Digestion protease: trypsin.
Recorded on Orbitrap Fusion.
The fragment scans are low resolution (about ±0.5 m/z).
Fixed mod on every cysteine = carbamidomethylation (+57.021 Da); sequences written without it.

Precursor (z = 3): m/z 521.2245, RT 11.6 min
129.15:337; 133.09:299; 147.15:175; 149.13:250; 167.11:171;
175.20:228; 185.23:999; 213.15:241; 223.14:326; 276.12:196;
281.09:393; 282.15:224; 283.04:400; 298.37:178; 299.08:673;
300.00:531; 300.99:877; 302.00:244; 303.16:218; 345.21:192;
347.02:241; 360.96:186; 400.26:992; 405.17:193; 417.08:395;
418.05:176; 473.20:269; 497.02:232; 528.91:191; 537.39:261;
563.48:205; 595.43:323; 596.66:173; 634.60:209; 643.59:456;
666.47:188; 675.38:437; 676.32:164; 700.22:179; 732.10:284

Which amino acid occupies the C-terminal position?
Arginine, i.e. R.

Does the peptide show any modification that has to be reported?
Yes, modified as follows: oxidation on M7.

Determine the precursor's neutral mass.
(m/z − 1.00728) × 3 = 1560.652 Da.

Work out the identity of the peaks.
175.20 = y1 +R | 303.16 = y2 +Q | 400.26 = y3 +P | 537.39 = y4 +H | 473.20 = y7++ +TM(ox)C | 595.43 = y9++ +DE | 675.38 = y10++ +C | 732.10 = y11++ +L | 213.15 = b2 +VL | 528.91 = y8-H2O++ | 666.47 = y10-H2O++ | 185.23 = a2 | 345.21 = a3

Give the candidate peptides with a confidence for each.
VLCDETM(ox)CHPQR
ID confidence: 99%

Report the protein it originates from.
Extracellular matrix protein 2 (ECM2, O94769), residues 131 to 142.